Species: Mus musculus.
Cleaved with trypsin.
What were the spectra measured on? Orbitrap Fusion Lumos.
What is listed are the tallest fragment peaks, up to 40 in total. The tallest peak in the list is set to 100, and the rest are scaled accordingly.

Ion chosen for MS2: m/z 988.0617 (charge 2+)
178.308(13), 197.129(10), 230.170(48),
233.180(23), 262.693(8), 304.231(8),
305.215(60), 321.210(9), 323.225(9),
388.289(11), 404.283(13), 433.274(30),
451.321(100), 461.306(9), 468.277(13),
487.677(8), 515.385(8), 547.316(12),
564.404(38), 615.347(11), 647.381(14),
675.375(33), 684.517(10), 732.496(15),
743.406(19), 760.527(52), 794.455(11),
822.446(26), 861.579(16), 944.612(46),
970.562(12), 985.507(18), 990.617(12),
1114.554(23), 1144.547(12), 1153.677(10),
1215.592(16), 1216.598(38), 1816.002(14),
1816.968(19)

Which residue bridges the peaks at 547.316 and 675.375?
Subtraction gives 128.059, which matches the residue mass of glutamine (Q) (128.059).

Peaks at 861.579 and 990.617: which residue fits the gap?
For a gap of 129.038, the match is glutamate (E), with residue mass 129.043.

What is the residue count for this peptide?
The peptide is 11 residues long.

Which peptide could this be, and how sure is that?
[+304.2071]-QNQFYETPVIK[+304.2071]
Posterior probability: 99%

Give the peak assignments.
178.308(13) ?, 197.129(10) int(PV), 230.170(48) ?,
233.180(23) ?, 262.693(8) ?, 304.231(8) ?,
305.215(60) tag ion, 321.210(9) ?, 323.225(9) ?,
388.289(11) ?, 404.283(13) ?, 433.274(30) b1,
451.321(100) y1, 461.306(9) ?, 468.277(13) ?,
487.677(8) ?, 515.385(8) ?, 547.316(12) b2,
564.404(38) y2, 615.347(11) ?, 647.381(14) a3,
675.375(33) b3, 684.517(10) ?, 732.496(15) ?,
743.406(19) ?, 760.527(52) y4, 794.455(11) a4,
822.446(26) b4, 861.579(16) y5, 944.612(46) ?,
970.562(12) ?, 985.507(18) b5, 990.617(12) y6,
1114.554(23) b6, 1144.547(12) ?, 1153.677(10) y7,
1215.592(16) b7, 1216.598(38) ?, 1816.002(14) ?,
1816.968(19) ?

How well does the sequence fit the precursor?
Error +0.9 ppm vs. calculated m/z 988.0609.

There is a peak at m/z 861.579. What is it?
It is y5 at m/z 861.579: the last 5 residues (TPVIK), charge 1+.

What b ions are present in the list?
b1, b2, b3, b4, b5, b6 and b7.

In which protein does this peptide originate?
Heterogeneous nuclear ribonucleoprotein U-like protein 1 (Hnrnpul1, Q8VDM6), residues 107 to 117.